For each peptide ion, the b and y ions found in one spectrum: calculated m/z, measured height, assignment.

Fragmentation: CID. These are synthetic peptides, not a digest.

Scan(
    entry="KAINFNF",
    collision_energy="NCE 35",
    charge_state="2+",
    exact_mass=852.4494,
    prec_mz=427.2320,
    productMz=[166.09, 200.14, 280.13, 313.22, 344.69, 541.24, 574.33, 654.32, 688.38],
    abundance=[45, 5, 21, 43, 29, 28, 29, 5, 100],
    ann=["y(1)", "b(2)", "y(2)", "b(3)", "b(6)²⁺", "y(4)", "b(5)", "y(5)", "b(6)"]
)

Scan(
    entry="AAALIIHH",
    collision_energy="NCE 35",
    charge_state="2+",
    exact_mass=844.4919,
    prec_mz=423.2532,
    productMz=[143.08, 156.08, 214.12, 260.16, 293.14, 316.70, 327.20, 345.72, 352.22, 387.73, 406.22, 440.29, 519.30, 553.37, 632.39, 690.43, 703.42],
    abundance=[13, 18, 38, 2, 9, 8, 42, 2, 100, 23, 81, 24, 94, 7, 38, 22, 36],
    ann=["b(2)", "y(1)", "b(3)", "y(4)²⁺", "y(2)", "y(5)²⁺", "b(4)", "b(7)²⁺", "y(6)²⁺", "y(7)²⁺", "y(3)", "b(5)", "y(4)", "b(6)", "y(5)", "b(7)", "y(6)"]
)

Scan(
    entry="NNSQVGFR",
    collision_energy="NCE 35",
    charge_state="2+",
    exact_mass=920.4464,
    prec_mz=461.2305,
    productMz=[175.12, 229.09, 303.67, 316.13, 322.19, 347.19, 379.21, 404.21, 444.18, 478.28, 543.25, 600.27, 606.34, 693.37, 747.34],
    abundance=[12, 42, 2, 12, 19, 2, 93, 14, 100, 49, 37, 5, 42, 95, 7],
    ann=["y(1)", "b(2)", "y(5)²⁺", "b(3)", "y(2)", "y(6)²⁺", "y(3)", "y(7)²⁺", "b(4)", "y(4)", "b(5)", "b(6)", "y(5)", "y(6)", "b(7)"]
)

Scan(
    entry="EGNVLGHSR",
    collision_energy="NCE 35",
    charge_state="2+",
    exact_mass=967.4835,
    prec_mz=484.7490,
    productMz=[175.12, 262.15, 301.11, 334.70, 354.18, 391.72, 399.21, 400.18, 420.23, 456.23, 513.27, 569.32, 570.29, 668.38, 707.35, 782.43, 794.38],
    abundance=[3, 15, 16, 4, 30, 10, 17, 16, 23, 100, 9, 95, 32, 13, 7, 2, 2],
    ann=["y(1)", "y(2)", "b(3)", "y(6)²⁺", "b(7)²⁺", "y(7)²⁺", "y(3)", "b(4)", "y(8)²⁺", "y(4)", "b(5)", "y(5)", "b(6)", "y(6)", "b(7)", "y(7)", "b(8)"]
)

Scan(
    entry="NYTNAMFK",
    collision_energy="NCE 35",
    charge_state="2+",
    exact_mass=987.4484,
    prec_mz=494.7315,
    productMz=[278.11, 294.18, 379.16, 425.22, 437.71, 610.30, 695.28, 711.35, 842.35, 874.41],
    abundance=[25, 5, 3, 2, 8, 11, 2, 100, 1, 2],
    ann=["b(2)", "y(2)", "b(3)", "y(3)", "y(7)²⁺", "y(5)", "b(6)", "y(6)", "b(7)", "y(7)"]
)

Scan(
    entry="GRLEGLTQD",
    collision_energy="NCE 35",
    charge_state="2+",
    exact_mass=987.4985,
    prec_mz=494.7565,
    productMz=[214.13, 262.10, 327.21, 363.15, 364.21, 428.24, 456.26, 466.25, 476.24, 513.28, 533.26, 626.36, 662.30, 727.41, 775.38, 855.47],
    abundance=[2, 21, 4, 61, 23, 84, 19, 4, 14, 4, 10, 100, 3, 53, 4, 10],
    ann=["b(2)", "y(2)", "b(3)", "y(3)", "b(7)²⁺", "b(8)²⁺", "b(4)", "y(8)²⁺", "y(4)", "b(5)", "y(5)", "b(6)", "y(6)", "b(7)", "y(7)", "b(8)"]
)

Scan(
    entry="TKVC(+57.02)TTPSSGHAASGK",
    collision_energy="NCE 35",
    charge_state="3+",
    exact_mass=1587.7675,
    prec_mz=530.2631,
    productMz=[204.13, 230.15, 285.65, 291.17, 314.16, 329.22, 346.18, 357.68, 362.20, 394.70, 401.20, 433.24, 438.22, 449.72, 481.73, 489.25, 500.25, 510.24, 550.77, 570.30, 578.77, 590.30, 614.29, 627.32, 630.79, 649.81, 680.32, 691.34, 693.33, 714.35, 721.84, 744.37, 788.40, 801.38, 898.44, 999.49, 1019.48, 1100.53],
    abundance=[2, 21, 8, 6, 5, 17, 4, 5, 4, 2, 3, 11, 5, 59, 4, 4, 13, 19, 6, 9, 8, 3, 10, 11, 47, 7, 100, 20, 4, 14, 11, 4, 1, 8, 31, 6, 1, 6],
    ann=["y(2)", "b(2)", "y(6)²⁺", "y(3)", "y(7)²⁺", "b(3)", "b(6)²⁺", "y(8)²⁺", "y(4)", "b(7)²⁺", "y(9)²⁺", "y(5)", "b(8)²⁺", "y(10)²⁺", "b(9)²⁺", "b(4)", "y(11)²⁺", "b(10)²⁺", "y(12)²⁺", "y(6)", "b(11)²⁺", "b(5)", "b(12)²⁺", "y(7)", "y(13)²⁺", "b(13)²⁺", "y(14)²⁺", "b(6)", "b(14)²⁺", "y(8)", "b(15)²⁺", "y(15)²⁺", "b(7)", "y(9)", "y(10)", "y(11)", "b(10)", "y(12)"]
)

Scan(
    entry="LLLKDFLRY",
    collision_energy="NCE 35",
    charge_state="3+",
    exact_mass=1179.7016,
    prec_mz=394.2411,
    productMz=[182.08, 227.18, 292.19, 299.67, 338.18, 340.26, 357.18, 365.73, 421.23, 451.27, 468.35, 477.77, 500.32, 534.32, 598.33, 713.36],
    abundance=[3, 15, 11, 2, 2, 2, 4, 9, 2, 6, 3, 100, 3, 17, 7, 3],
    ann=["y(1)", "b(2)", "b(5)²⁺", "y(4)²⁺", "y(2)", "b(3)", "y(5)²⁺", "b(6)²⁺", "y(6)²⁺", "y(3)", "b(4)", "y(7)²⁺", "b(8)²⁺", "y(8)²⁺", "y(4)", "y(5)"]
)

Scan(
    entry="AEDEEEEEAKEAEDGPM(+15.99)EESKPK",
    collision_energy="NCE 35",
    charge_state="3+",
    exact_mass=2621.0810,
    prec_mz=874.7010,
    productMz=[316.11, 372.26, 432.71, 445.16, 459.29, 481.24, 509.75, 567.26, 574.20, 588.34, 631.78, 645.25, 667.30, 680.77, 703.24, 717.38, 731.82, 745.29, 795.87, 802.81, 831.39, 832.28, 864.41, 895.91, 960.43, 961.47, 1018.49, 1024.95, 1032.36, 1082.41, 1089.47, 1125.92, 1133.51, 1153.99, 1160.46, 1189.97, 1211.51, 1238.49, 1262.56, 1276.03, 1289.50, 1333.59, 1360.54, 1462.64, 1489.58, 1604.61, 1661.63],
    abundance=[6, 4, 1, 6, 15, 10, 100, 9, 7, 12, 3, 6, 12, 4, 9, 15, 9, 4, 24, 15, 21, 28, 10, 13, 37, 33, 45, 48, 18, 4, 40, 3, 16, 21, 9, 7, 69, 1, 7, 1, 12, 4, 9, 4, 10, 34, 4],
    ann=["b(3)", "y(3)", "y(7)²⁺", "b(4)", "y(4)", "y(8)²⁺", "y(9)²⁺", "y(10)²⁺", "b(5)", "y(5)", "y(11)²⁺", "b(11)²⁺", "y(12)²⁺", "b(12)²⁺", "b(6)", "y(6)", "y(13)²⁺", "b(13)²⁺", "y(14)²⁺", "b(14)²⁺", "y(15)²⁺", "b(7)", "y(7)", "y(16)²⁺", "y(17)²⁺", "y(8)", "y(9)", "y(18)²⁺", "b(9)", "b(19)²⁺", "y(19)²⁺", "b(20)²⁺", "y(10)", "y(20)²⁺", "b(10)", "b(21)²⁺", "y(21)²⁺", "b(22)²⁺", "y(11)", "y(22)²⁺", "b(11)", "y(12)", "b(12)", "y(13)", "b(13)", "b(14)", "b(15)"]
)

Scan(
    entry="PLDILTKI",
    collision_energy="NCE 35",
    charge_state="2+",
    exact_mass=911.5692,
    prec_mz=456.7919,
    productMz=[132.10, 211.14, 260.20, 326.17, 361.24, 391.24, 439.26, 474.33, 552.34, 587.41, 653.39, 702.44, 781.48, 815.52],
    abundance=[2, 28, 15, 44, 18, 8, 39, 23, 22, 21, 34, 100, 21, 20],
    ann=["y(1)", "b(2)", "y(2)", "b(3)", "y(3)", "b(7)²⁺", "b(4)", "y(4)", "b(5)", "y(5)", "b(6)", "y(6)", "b(7)", "y(7)"]
)

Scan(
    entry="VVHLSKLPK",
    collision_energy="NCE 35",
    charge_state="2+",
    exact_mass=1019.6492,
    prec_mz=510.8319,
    productMz=[199.14, 225.15, 243.18, 244.17, 336.20, 343.23, 357.25, 389.25, 411.76, 437.78, 449.29, 461.30, 485.34, 536.32, 572.38, 664.41, 685.46, 777.50, 822.52, 874.55],
    abundance=[3, 4, 6, 12, 19, 10, 8, 6, 100, 6, 8, 10, 2, 4, 16, 8, 23, 55, 15, 2],
    ann=["b(2)", "b(4)²⁺", "y(4)²⁺", "y(2)", "b(3)", "y(6)²⁺", "y(3)", "b(7)²⁺", "y(7)²⁺", "b(8)²⁺", "b(4)", "y(8)²⁺", "y(4)", "b(5)", "y(5)", "b(6)", "y(6)", "b(7)", "y(7)", "b(8)"]
)

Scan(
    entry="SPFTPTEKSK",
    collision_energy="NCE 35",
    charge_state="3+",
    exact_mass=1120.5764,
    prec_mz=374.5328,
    productMz=[185.09, 332.16, 345.20, 362.24, 395.72, 433.21, 469.25, 488.24, 491.28, 517.78, 689.38],
    abundance=[14, 3, 100, 24, 15, 2, 45, 1, 3, 14, 12],
    ann=["b(2)", "b(3)", "y(6)²⁺", "y(3)", "y(7)²⁺", "b(4)", "y(8)²⁺", "b(9)²⁺", "y(4)", "y(9)²⁺", "y(6)"]
)

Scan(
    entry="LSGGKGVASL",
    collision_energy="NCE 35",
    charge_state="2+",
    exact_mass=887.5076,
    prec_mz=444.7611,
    productMz=[132.10, 201.12, 219.13, 258.14, 290.17, 315.17, 335.70, 344.70, 379.21, 388.22, 389.24, 574.36, 599.35, 631.38, 670.39, 688.40, 757.42, 775.43],
    abundance=[5, 42, 27, 1, 11, 2, 1, 2, 25, 6, 2, 2, 23, 5, 35, 100, 32, 28],
    ann=["y(1)", "b(2)", "y(2)", "b(3)", "y(3)", "b(4)", "b(8)²⁺", "y(8)²⁺", "b(9)²⁺", "y(9)²⁺", "y(4)", "y(6)", "b(7)", "y(7)", "b(8)", "y(8)", "b(9)", "y(9)"]
)

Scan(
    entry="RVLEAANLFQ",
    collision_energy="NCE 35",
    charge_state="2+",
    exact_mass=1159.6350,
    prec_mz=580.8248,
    productMz=[256.18, 285.17, 294.14, 369.26, 377.71, 407.23, 434.26, 498.30, 507.79, 521.27, 569.34, 592.31, 640.38, 663.35, 754.42, 792.39, 867.50, 905.47, 1014.57],
    abundance=[2, 2, 54, 13, 5, 11, 31, 45, 48, 18, 16, 5, 28, 8, 22, 7, 89, 2, 100],
    ann=["b(2)", "b(5)²⁺", "y(2)", "b(3)", "b(7)²⁺", "y(3)", "b(8)²⁺", "b(4)", "b(9)²⁺", "y(4)", "b(5)", "y(5)", "b(6)", "y(6)", "b(7)", "y(7)", "b(8)", "y(8)", "b(9)"]
)